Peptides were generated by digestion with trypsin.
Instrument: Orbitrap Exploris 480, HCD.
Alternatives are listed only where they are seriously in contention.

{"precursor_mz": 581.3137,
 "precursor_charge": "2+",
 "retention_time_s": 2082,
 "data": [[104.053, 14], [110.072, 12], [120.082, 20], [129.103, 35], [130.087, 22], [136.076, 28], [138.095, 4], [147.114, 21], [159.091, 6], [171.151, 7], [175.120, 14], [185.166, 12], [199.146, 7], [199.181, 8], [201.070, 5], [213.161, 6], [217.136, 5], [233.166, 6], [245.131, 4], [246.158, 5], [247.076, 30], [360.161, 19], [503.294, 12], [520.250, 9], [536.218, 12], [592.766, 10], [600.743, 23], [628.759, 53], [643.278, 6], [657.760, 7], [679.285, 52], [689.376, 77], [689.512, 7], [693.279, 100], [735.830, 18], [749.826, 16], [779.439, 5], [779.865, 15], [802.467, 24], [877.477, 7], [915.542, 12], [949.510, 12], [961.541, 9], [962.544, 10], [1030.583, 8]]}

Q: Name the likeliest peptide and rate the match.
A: MDLIWTNLR
Estimated confidence: 99%

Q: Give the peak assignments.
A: 104.05 immonium M, 159.09 immonium W, 175.12 y1, 247.08 b2, 360.16 b3, 503.29 y4, 689.38 y5, 802.47 y6, 915.54 y7, 1030.58 y8